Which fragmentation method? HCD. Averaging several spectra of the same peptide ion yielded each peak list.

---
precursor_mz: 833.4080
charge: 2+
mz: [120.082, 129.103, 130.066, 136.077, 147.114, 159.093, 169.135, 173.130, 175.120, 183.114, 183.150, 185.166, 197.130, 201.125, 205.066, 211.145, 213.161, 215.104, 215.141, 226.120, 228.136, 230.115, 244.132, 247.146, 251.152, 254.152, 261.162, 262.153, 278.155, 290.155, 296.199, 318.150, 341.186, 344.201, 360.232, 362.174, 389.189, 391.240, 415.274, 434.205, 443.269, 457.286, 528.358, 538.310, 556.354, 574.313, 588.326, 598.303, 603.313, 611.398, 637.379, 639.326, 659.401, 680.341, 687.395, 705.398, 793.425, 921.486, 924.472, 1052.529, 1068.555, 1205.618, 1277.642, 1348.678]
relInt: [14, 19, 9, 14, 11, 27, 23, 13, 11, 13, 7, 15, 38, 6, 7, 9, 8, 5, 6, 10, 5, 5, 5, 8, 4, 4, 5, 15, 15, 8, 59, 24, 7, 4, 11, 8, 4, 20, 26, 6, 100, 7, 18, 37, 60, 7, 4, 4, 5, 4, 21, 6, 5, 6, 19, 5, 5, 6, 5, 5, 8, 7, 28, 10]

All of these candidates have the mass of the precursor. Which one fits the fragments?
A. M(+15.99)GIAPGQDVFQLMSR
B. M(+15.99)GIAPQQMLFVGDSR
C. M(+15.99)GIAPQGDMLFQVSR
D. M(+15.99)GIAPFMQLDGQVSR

B fits best. Matched b and y ions stand at 8 for A, 13 for B, 9 for C and 8 for D.

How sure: confident
Peak annotations:
120.08  Imm-F
175.12  y1
205.07  b2
254.15  b3-CH4SO
262.15  y2
290.16  a3
318.15  b3
389.19  b4
434.21  y4
639.33  y11²⁺
680.34  y6
793.43  y7
924.47  y8
1052.53  y9
1277.64  y11
1348.68  y12